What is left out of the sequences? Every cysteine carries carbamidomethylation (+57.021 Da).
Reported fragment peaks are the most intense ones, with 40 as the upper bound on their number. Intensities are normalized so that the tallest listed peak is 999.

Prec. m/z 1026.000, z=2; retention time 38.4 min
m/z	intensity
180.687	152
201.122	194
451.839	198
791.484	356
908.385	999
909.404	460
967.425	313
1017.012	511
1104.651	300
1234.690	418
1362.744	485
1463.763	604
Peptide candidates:
  EDQSQTEEEALLEVFKR	90%
Elemental formula: C87H139N23O34
Bond coverage: 4 of 16
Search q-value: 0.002
From protein: DNA-directed RNA polymerase subunit beta (rpoB, A0A0D8FWV3)
Location: 227-243
Protein's organism: Ferrimicrobium acidiphilum
Precursor neutral mass: 2049.985 Da
Order not fixed by the main ion series: E1-Q5, E9-L11, L12-R17
Explained peaks:
180.687	152	?
201.122	194	?
451.839	198	?
791.484	356	y6+
908.385	999	?
909.404	460	?
967.425	313	?
1017.012	511	precursor-H2O++
1104.651	300	y9+
1234.690	418	?
1362.744	485	y11+
1463.763	604	y12+

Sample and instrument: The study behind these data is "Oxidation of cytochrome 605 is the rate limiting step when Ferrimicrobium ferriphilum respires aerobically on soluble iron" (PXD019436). The analysed material came from Ferrimicrobium acidiphilum DSM 19497. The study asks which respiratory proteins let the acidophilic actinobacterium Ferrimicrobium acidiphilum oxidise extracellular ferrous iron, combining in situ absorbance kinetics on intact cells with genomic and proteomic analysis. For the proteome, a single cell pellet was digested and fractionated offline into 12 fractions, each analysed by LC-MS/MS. Conditions of this sample: strain: DSM 19497; material: cells. Digested with trypsin. Recorded with HCD fragmentation (instrument: Orbitrap Fusion).